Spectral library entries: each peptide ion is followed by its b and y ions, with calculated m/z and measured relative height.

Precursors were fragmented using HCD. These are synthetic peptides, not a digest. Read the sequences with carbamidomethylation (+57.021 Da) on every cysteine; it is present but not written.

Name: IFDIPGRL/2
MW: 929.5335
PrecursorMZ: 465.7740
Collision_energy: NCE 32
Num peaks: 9
132.102 6 y1
261.160 6 b2
278.184 5 y5^2
376.187 6 b3
442.277 14 y4
555.361 100 y5
670.388 24 y6
799.446 1 b7
817.457 13 y7

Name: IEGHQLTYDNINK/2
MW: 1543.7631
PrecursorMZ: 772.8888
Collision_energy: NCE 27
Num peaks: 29
147.113 11 y1
243.134 7 b2
261.156 51 y2
300.155 2 b3
374.240 7 y3
437.214 32 b4
488.283 28 y4
529.251 5 b9^2
565.273 42 b5
586.273 18 b10^2
603.310 12 y5
623.315 34 y10^2
642.815 8 b11^2
651.826 100 y11^2
678.357 35 b6
699.836 2 b12^2
716.347 37 y12^2
766.373 22 y6
779.405 15 b7
867.421 42 y7
942.468 9 b8
980.505 49 y8
1057.495 26 b9
1108.563 46 y9
1171.538 25 b10
1245.622 2 y10
1284.622 29 b11
1302.644 14 y11
1398.665 8 b12

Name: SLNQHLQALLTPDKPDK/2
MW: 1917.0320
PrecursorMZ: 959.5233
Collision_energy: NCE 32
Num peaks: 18
262.140 15 y2
359.193 100 y3
487.287 63 y4
580.284 50 b5
693.368 44 b6
699.367 83 y6
738.414 24 y13^2
800.415 25 y7
821.426 32 b7
892.464 43 b8
913.499 16 y8
1005.548 51 b9
1097.620 31 y10
1118.632 25 b10
1219.679 17 b11
1225.679 29 y11
1338.763 24 y12
1475.822 20 y13

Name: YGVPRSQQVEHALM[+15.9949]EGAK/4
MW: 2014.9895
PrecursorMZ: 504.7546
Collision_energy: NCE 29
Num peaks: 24
147.113 9 y1
221.092 16 b2
275.171 3 y3
320.160 4 b3
427.883 1 b11^3
436.718 5 y8^2
489.256 2 b13^3
501.240 2 y9^2
508.270 1 b9^2
538.268 1 b14^3
551.249 2 y5
566.286 82 y15^3
581.282 2 b15^3
599.309 25 y16^3
614.803 1 y11^2
618.316 100 y17^3
660.346 2 b6
664.333 4 y6
722.348 1 y13^2
735.371 6 y7
806.899 1 b14^2
848.925 3 y15^2
872.429 4 y8
1001.472 2 y9

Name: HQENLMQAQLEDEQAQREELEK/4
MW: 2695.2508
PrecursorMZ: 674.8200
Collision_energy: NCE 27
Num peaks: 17
147.113 14 y1
266.125 7 b2
377.171 22 b6^2
441.200 8 b7^2
476.719 11 b8^2
509.210 24 b4
622.294 100 b5
630.315 21 y10^2
687.828 19 y11^2
752.350 57 y12^2
753.335 53 b6
808.892 79 y13^2
872.921 49 y14^2
908.440 61 y15^2
952.431 8 b8
972.469 44 y16^2
1080.489 11 b9

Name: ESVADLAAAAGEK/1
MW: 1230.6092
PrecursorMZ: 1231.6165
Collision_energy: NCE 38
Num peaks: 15
147.113 51 y1
217.082 28 b2
276.155 20 y2
316.150 28 b3
333.177 72 y3
387.187 17 b4
404.214 100 y4
475.251 82 y5
502.214 42 b5
546.288 70 y6
615.298 15 b6
617.325 46 y7
686.336 15 b7
730.409 15 y8
757.373 7 b8

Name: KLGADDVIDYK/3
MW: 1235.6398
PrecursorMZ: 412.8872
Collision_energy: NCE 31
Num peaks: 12
147.113 51 y1
242.186 7 b2
243.140 2 b5^2
269.647 3 y4^2
310.176 100 y2
370.245 11 b4
425.203 44 y3
485.272 20 b5
538.287 54 y4
600.299 82 b6
637.356 3 y5
699.367 12 b7

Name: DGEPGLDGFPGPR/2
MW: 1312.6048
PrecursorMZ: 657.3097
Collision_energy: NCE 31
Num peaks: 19
173.056 7 b2
175.119 1 y1
272.172 1 y2
302.098 8 b3
329.193 2 y3
399.151 2 b4
426.246 23 y4
456.173 2 b5
506.764 100 y10^2
569.257 3 b6
573.314 3 y5
630.336 23 y6
684.284 1 b7
745.363 25 y7
858.447 9 y8
888.373 1 b9
915.468 22 y9
1012.521 31 y10
1141.564 1 y11

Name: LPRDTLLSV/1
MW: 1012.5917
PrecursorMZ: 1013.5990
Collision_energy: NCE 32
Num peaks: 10
211.144 7 b2
318.202 5 y3
367.245 63 b3
482.272 100 b4
583.320 24 b5
696.404 25 b6
803.462 97 y7
809.488 55 b7
896.520 75 b8
900.515 39 y8

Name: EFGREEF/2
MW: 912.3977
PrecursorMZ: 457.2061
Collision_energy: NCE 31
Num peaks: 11
166.086 94 y1
245.624 1 b4^2
277.118 21 b2
310.145 1 b5^2
374.667 2 b6^2
392.685 2 y6^2
580.273 4 y4
619.283 25 b5
637.294 100 y5
748.326 7 b6
784.362 15 y6

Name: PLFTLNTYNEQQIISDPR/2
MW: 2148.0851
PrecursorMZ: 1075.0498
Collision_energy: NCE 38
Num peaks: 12
175.119 15 y1
211.144 23 b2
272.172 100 y2
358.213 7 b3
459.260 2 b4
474.231 2 y4
587.315 4 y5
700.399 2 y6
956.516 2 y8
1199.601 2 y10
1362.665 2 y11
1577.755 2 y13

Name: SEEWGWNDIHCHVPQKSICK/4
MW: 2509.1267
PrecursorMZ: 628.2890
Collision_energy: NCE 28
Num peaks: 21
147.113 5 y1
217.082 42 b2
307.143 3 y2
346.124 19 b3
430.737 17 y7^2
465.232 2 y11^3
480.271 3 y8^2
502.927 2 y12^3
507.260 2 y4
579.284 10 y14^3
628.816 100 y10^2
635.354 3 y5
641.310 8 y15^3
660.317 49 y16^3
697.345 6 y11^2
722.344 23 y17^3
765.358 10 y18^3
811.401 9 y13^2
860.466 19 y7
868.422 13 y14^2
989.972 13 y16^2

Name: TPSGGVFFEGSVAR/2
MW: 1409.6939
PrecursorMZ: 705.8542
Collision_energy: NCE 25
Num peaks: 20
175.119 7 y1
199.108 20 b2
246.156 5 y2
286.140 6 b3
343.161 5 b4
400.183 8 b5
432.257 2 y4
489.278 23 y5
499.251 28 b6
606.804 9 y12^2
618.321 27 y6
646.320 14 b7
655.330 87 y13^2
765.389 41 y7
912.457 100 y8
922.430 7 b9
1011.526 18 y9
1068.547 19 y10
1125.569 31 y11
1212.601 46 y12